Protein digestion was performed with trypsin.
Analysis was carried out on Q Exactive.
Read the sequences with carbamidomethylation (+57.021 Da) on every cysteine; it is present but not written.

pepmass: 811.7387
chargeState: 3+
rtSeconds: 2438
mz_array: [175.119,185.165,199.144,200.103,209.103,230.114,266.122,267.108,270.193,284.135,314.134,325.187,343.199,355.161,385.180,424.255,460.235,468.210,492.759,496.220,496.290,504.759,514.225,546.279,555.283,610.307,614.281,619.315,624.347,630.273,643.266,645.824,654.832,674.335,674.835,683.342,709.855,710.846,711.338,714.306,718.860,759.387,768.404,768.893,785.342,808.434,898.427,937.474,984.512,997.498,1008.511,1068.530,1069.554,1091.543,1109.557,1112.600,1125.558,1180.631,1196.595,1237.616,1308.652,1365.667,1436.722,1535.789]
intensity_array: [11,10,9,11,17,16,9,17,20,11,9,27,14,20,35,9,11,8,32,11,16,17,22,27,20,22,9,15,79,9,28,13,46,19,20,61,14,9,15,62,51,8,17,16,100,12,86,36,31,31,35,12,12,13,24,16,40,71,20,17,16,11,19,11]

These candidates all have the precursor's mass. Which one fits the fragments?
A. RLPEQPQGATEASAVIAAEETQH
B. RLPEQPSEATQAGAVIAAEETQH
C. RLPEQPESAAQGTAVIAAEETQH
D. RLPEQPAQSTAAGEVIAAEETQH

Option: B; peptide: RLPEQPSEATQAGAVIAAEETQH.

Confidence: 99%
Peak labels: b3-H2O++ (175.119), int QA (200.103), int TQ (230.114), y2-NH3 (267.108), b2 (270.193), y2 (284.135), int PSE (314.134), int PEQ (355.161), y3 (385.180), b8-H2O++ (460.235), y4-H2O (496.220), b4 (496.290), b9++ (504.759), y4 (514.225), b10-H2O++ (546.279), b10++ (555.283), b11-H2O++ (610.307), int PSEATQ (614.281), b11++ (619.315), b5 (624.347), y5 (643.266), b12-H2O++ (645.824), b12++ (654.832), b13-H2O++ (674.335), b13-NH3++ (674.835), b13++ (683.342), b14-H2O++ (709.855), y6 (714.306), b14++ (718.860), b15-H2O++ (759.387), b15++ (768.404), y7 (785.342), b7 (808.434), y8 (898.427), b8 (937.474), y9 (997.498), b9 (1008.511), y10 (1068.530), b10-H2O (1091.543), b10 (1109.557), y11 (1125.558), y12 (1196.595), b11 (1237.616), b12 (1308.652), b13 (1365.667), b14 (1436.722), b15 (1535.789)